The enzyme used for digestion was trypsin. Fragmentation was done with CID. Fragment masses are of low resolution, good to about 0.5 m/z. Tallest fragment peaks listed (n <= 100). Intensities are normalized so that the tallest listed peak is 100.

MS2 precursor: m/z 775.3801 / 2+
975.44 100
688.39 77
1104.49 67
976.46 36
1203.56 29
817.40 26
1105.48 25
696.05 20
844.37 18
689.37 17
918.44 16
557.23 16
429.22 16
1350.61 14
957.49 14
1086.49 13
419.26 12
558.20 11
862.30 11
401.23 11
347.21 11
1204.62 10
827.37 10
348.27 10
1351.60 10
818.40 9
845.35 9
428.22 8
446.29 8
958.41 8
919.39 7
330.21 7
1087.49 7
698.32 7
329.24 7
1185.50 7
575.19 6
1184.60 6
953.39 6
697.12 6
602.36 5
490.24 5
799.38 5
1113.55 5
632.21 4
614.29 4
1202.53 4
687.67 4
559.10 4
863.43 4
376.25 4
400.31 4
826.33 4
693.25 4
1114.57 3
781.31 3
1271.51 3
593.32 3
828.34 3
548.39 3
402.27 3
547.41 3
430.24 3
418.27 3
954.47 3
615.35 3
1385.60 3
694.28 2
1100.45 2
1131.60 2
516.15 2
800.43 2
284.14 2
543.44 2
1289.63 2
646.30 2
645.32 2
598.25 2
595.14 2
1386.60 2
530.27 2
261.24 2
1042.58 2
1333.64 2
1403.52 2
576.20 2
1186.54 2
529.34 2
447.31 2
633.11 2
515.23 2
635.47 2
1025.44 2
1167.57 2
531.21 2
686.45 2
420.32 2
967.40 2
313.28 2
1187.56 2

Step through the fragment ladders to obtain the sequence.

Given a precursor m/z of 775.3801 and a charge of 2+, the neutral mass equals 1548.746 Da.

We read the y series from the C-terminus, starting from water plus a proton (19.018):
y(n) 419.26: +400.24 = residues left unassigned
y(n) 490.24: +70.98 = A
y(n) 688.39: +198.15 = a gap, perhaps P + T, or V + V
y(n) 817.40: +129.01 = E
y(n) 918.44: +101.04 = T
y(n) 975.44: +57.00 = G
y(n) 1104.49: +129.05 = E
y(n) 1203.56: +99.07 = V
y(n) 1350.61: +147.05 = F
Taking the last y ion from MH+ leaves 199.14 = a gap, perhaps A + K/Q

b series read N-terminus first; origin at a proton (1.007):
b(n) 347.21: +346.20 = a gap, perhaps C(+57.02) + W
b(n) 446.29: +99.08 = V
b(n) 575.19: +128.90 = E
b(n) 632.21: +57.02 = G
b(n) 862.30: +230.09 = a gap, perhaps D + D, or E + T, or M + V
b(n) 1131.60: +269.30 = a gap, perhaps L/I + R
b(n) 1202.53: +70.93 = A
b(n) 1289.63: +87.10 = S
Delta mass, final b ion to full peptide (MH+ minus water): 242.11 = a gap, perhaps E + L/I, or K/Q + N

The steps fix <gap 199.14>FVEGTE<gap 198.15>AAS<gap 242.11>, where a mass stands for residues that they leave open.

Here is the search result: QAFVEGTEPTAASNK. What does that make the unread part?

The gap of 199.14 is QA, calculated 199.096.
The gap of 198.15 is PT, calculated 198.100.
The gap of 242.11 is NK, calculated 242.138.
The peptide's calculated mass is 1548.742 Da.

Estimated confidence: 0.99
Interpreted peaks: y4 (419.26), y5 +A (490.24), y7 +PT (688.39), y8 +E (817.40), y9 +T (918.44), y10 +G (975.44), y11 +E (1104.49), y12 +V (1203.56), y12²⁺ (602.36), y13 +F (1350.61), b3 +QAF (347.21), b4 +V (446.29), b5 +E (575.19), b6 +G (632.21), b8 +TE (862.30), b11 +PTA (1131.60), b12 +A (1202.53), b13 +S (1289.63), y4-H2O (401.23), y8-H2O (799.38), y10-H2O (957.49), y11-H2O (1086.49), b3-H2O (329.24), b4-H2O (428.22), b4-NH3 (429.22), b5-H2O (557.23), b6-H2O (614.29), b8-H2O (844.37), b11-H2O (1113.55), b12-H2O (1184.60), b13-H2O (1271.51), b14-H2O (1385.60), a4 (418.27), y4 iso1 (420.32), b4-NH3 iso1 (430.24), b4 iso1 (447.31), b5 iso1 (576.20), b6 iso1 (633.11), y7 iso1 (689.37), y8 iso1 (818.40), b8 iso1 (863.43), y9 iso1 (919.39), y10 iso1 (976.46), y11 iso1 (1105.48), y12 iso1 (1204.62), y13 iso1 (1351.60)